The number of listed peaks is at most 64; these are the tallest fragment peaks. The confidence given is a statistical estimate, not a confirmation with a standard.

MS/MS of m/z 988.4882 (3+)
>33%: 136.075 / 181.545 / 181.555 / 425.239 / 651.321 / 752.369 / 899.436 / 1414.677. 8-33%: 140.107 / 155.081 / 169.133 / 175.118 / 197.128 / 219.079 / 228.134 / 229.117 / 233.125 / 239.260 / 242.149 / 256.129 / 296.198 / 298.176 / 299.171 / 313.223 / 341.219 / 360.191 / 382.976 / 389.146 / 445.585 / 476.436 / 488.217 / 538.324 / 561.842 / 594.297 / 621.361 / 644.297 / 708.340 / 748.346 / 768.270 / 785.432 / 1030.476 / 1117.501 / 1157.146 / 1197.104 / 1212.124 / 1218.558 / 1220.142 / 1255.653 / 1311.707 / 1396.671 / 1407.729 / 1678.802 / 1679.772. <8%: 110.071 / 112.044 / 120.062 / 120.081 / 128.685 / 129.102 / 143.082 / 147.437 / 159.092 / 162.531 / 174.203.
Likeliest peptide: SMTSVLEPVLDLTYPVTSMFTGSAFNR, 90%
Modified residues: none
Formula: C132H207N31O42S2
Calculated mass: 2962.4456 Da
Error: -1.0 ppm
Source protein: Patatin-like phospholipase domain-containing protein 6 (PNPLA6, Q8IY17)
Location: 1042-1068
Measured neutral mass: 2962.443 Da
Annotation:
- y1, 175.118
- y5, 594.297
- y6, 651.321
- y7, 752.369
- y8, 899.436
- y9, 1030.476
- y10, 1117.501
- y11, 1218.558
- y13, 1414.677
- y15, 1678.802
- b2, 219.079
- b7, 748.346
- y13-H2O, 1396.671
- b4-H2O, 389.146
- b5-H2O, 488.217
- int PVT, 298.176
- int YPV, 360.191
- int PVLD, 425.239
- int PVLDL, 538.324
- immonium F, 120.081
- immonium Y, 136.075

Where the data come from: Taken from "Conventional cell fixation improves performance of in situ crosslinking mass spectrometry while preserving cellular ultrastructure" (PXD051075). Species in the dataset: Escherichia coli and Homo sapiens. Sample conditions: strain: A549; material: cells; treatment: no fixation; dose: 1 mM labeling reagent; time: 30 min labeling; medium: Ham's F-12K with 10% FBS. Digestion was done with trypsin. How were the spectra acquired? On Orbitrap Eclipse, using HCD.